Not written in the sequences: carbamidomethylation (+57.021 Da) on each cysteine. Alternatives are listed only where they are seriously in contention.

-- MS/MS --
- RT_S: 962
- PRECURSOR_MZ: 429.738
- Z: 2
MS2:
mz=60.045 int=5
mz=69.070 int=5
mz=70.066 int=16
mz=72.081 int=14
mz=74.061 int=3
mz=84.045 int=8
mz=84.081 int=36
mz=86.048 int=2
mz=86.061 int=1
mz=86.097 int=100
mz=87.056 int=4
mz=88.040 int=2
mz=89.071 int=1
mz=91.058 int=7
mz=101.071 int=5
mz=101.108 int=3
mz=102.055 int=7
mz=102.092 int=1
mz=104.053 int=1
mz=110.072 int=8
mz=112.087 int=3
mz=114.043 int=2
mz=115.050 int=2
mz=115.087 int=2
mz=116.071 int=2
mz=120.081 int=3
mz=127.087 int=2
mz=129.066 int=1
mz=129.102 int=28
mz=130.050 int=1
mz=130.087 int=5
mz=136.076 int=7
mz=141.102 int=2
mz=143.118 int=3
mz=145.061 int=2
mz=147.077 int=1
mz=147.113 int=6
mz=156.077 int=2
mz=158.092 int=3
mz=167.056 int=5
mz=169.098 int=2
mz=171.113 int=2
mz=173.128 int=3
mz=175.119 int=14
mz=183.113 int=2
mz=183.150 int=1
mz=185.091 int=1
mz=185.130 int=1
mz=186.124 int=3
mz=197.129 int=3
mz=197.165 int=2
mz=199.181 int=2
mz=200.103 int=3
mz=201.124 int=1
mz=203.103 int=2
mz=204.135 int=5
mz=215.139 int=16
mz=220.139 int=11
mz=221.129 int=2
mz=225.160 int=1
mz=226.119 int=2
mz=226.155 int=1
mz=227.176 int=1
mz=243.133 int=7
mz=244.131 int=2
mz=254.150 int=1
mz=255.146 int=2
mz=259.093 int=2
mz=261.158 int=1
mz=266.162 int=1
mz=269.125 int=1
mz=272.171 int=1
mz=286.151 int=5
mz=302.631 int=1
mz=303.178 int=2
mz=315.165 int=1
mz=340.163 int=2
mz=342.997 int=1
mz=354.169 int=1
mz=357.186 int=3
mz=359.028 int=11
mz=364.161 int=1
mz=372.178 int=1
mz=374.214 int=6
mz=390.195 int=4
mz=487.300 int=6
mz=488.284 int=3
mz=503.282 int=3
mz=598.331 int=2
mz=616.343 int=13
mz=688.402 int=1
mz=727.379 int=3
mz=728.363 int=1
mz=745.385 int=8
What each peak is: 175.119 is y1 +R; 303.178 is y2 +Q; 374.214 is y3 +A; 487.300 is y4 +L; 616.343 is y5 +E; 745.385 is y6 +E; 243.133 is b2 +IE; 372.178 is b3 +E; 158.092 is y1-NH3; 286.151 is y2-NH3; 357.186 is y3-NH3; 598.331 is y5-H2O; 727.379 is y6-H2O; 728.363 is y6-NH3; 354.169 is b3-H2O; 215.139 is a2; 84.045 is imm(E-H2O); 86.097 is imm(L/I); 101.071 is imm(Q); 102.055 is imm(E); 112.087 is imm(R-NH3)
Call: IEELAQR
Confidence: 99%
Modified residues: none | Formula: C36H63N11O13 | Explained intensity: 43% | Cleavages seen: 6 of 6 | Organism: Plasmodium falciparum | Residues whose order the peaks leave open: none

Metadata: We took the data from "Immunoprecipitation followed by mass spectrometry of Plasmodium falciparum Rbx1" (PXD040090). Sample organism: Plasmodium falciparum 3D7. Sample details: genotype: episomal PfRbx1-myc expression; treatment: Myc-Trap immunoprecipitation; extract: anti-Myc immunoprecipitate eluate. Proteins were digested with trypsin. Tandem mass spectra were obtained on Q Exactive HF by means of HCD fragmentation.